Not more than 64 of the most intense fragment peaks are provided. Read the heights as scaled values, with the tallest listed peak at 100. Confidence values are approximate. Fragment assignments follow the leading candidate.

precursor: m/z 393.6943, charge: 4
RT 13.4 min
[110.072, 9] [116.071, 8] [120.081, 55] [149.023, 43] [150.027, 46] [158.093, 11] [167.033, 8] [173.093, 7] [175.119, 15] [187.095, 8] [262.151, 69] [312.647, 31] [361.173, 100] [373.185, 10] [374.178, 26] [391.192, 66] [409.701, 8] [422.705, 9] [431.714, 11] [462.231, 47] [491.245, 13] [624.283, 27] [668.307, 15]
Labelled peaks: 175.119: y1 +R | 262.151: y2 +S | 391.192: y3 +E | 462.231: y4 +A | 668.307: b6 | 431.714: b8²⁺ +PP | 158.093: y1-NH3 | 373.185: y3-H2O | 187.095: y3-H2O²⁺ | 374.178: b7-H2O²⁺ | 422.705: b8-H2O²⁺ | 173.093: int. TA | 110.072: immonium H | 120.081: immonium F
Ranked matches: {"TGDRHTPPFTAESR": 0.90}
Chemical formula: C66H102N22O23 | Mass error: -0.5 ppm | Intensity explained: 56% | Bonds covered: 6 of 13 | Source protein: DUF1353 domain-containing protein (CCNA_00582, A0A0H3C5T5) | Measured neutral mass: 1570.748 Da

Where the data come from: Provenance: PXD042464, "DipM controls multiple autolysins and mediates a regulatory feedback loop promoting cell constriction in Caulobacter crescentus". Taxonomy: Caulobacter vibrioides. Conditions of this sample: strain: NA1000 derivative; material: cells; extract: anti-FLAG co-immunoprecipitation after formaldehyde crosslinking. enzyme=trypsin. Acquisition details: instrument Q Exactive Plus, fragmentation HCD.